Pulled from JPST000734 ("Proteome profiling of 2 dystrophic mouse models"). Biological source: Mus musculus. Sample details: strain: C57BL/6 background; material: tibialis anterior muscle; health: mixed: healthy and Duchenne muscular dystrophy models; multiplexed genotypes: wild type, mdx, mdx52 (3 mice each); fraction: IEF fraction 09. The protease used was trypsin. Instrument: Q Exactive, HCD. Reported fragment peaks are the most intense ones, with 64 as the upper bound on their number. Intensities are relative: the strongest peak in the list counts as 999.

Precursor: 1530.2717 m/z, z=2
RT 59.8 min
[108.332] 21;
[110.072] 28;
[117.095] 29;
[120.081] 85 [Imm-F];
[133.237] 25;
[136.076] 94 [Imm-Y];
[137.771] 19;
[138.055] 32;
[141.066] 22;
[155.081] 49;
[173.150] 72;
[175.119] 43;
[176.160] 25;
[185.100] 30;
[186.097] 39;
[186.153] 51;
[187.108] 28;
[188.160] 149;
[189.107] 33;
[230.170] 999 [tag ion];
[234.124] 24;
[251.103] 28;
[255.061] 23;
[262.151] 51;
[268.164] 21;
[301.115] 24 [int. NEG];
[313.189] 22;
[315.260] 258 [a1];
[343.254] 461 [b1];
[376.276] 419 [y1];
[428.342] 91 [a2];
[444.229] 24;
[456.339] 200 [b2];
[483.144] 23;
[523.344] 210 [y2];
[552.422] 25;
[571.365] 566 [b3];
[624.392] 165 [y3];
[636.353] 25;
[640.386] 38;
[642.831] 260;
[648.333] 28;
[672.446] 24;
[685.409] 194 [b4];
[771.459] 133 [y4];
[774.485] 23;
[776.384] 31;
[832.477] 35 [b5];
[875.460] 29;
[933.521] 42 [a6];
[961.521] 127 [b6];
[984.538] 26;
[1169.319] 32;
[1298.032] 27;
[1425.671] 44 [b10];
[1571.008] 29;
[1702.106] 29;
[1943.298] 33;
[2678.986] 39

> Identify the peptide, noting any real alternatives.
[TMT6plex]-LIDNFEGEYDYVTNEGTVFTFK[TMT6plex], secure

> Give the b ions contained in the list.
b1, b2, b3, b4, b5, b6 and b10.

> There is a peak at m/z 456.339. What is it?
m/z 456.339 is assigned as b2, that is, the first 2 residues (LI), charge 1+.

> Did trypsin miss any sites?
Count: 0.

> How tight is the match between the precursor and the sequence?
By calculation the m/z is 1530.2681, which means an error of +2.3 ppm.